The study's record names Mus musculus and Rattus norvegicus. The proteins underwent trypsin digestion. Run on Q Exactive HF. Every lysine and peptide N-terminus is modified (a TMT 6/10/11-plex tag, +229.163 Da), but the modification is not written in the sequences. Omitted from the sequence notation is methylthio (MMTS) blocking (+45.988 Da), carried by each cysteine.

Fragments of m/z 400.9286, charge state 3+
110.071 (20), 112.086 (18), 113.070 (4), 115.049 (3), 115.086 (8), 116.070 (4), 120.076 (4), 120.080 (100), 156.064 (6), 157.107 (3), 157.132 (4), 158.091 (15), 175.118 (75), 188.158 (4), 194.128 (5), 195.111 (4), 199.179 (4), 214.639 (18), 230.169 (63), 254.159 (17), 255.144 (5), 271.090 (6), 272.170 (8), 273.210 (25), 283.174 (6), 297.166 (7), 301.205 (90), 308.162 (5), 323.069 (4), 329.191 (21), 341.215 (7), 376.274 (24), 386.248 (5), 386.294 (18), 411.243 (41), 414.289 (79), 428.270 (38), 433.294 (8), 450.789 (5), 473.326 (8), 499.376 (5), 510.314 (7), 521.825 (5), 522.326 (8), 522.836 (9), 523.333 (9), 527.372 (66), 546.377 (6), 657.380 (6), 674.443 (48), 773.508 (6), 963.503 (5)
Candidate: ALLFVPRR (prob. 99%)
Calculated mass: 1199.7706 Da
Mass error: -5.5 ppm
Intensity explained: 79%
Backbone bonds with an ion: 6 of 7
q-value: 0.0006
Precursor neutral mass: 1199.764 Da
Fragment matches: immonium R-NH3 (112.09) | immonium F (120.08) | y1-H2O (157.11) | y1-NH3 (158.09) | y1 (175.12) | y3²⁺ (214.64) | tag ion (230.17) | internal PR (254.16) | a1 (273.21) | b1 (301.21) | y5-NH3²⁺ (329.19) | a2 (386.29) | y3-NH3 (411.24) | b2 (414.29) | y3 (428.27) | y7²⁺ (450.79) | a3 (499.38) | y4-NH3 (510.31) | b3 (527.37) | y5-NH3 (657.38) | b4 (674.44) | b5 (773.51)